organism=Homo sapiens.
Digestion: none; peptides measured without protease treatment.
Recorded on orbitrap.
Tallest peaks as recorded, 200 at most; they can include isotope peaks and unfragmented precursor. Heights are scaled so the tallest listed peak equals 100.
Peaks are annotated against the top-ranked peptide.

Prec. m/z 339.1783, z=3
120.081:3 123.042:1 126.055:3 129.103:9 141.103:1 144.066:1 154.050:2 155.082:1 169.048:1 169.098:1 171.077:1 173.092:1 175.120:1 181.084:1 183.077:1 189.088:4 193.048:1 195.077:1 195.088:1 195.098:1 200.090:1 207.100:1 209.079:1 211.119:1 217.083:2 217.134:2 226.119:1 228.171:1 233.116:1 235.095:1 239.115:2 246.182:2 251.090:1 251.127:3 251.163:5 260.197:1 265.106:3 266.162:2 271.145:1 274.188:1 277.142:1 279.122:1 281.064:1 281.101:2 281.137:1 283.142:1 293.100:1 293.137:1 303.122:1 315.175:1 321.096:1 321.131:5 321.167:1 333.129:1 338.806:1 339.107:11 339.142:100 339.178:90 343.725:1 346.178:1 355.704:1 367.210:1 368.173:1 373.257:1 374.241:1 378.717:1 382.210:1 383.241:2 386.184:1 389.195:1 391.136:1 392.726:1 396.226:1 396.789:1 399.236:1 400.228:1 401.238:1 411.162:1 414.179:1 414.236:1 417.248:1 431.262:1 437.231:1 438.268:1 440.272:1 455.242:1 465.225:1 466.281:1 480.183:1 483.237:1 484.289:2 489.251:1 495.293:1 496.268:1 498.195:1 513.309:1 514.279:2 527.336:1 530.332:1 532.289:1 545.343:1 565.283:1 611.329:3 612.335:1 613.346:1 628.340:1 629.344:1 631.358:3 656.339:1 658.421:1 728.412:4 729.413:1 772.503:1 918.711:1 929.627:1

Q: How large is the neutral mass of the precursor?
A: From (m/z − 1.00728) × 3 we get 1014.513 Da.

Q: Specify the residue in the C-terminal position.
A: V, that is, valine.

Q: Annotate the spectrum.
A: 120.081: imm(F); 189.088: a2; 217.083: b2; 228.171: y2-H2O; 246.182: y2; 339.178: p 3+; 346.178: int(PFT); 355.704: y6-H2O 2+; 367.210: int(THK); 368.173: int(FTH-H2O); 383.241: y3; 386.184: int(FTH); 400.228: y7 2+; 466.281: y4-H2O; 483.237: int(PFTH); 484.289: y4; 514.279: int(FTHK); 611.329: int(PFTHK); 612.335: int(PFTHK) isotope; 613.346: y5-H2O; 631.358: y5; 728.412: y6; 729.413: y6 isotope

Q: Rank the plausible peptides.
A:
1) SEAPFTHKV | 99%

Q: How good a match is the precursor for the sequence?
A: theoretical_mz=339.1784; error=-0.4 ppm.

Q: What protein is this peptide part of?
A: Nexilin (NEXN, Q0ZGT2), residues 503 to 511.

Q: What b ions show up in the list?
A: b2.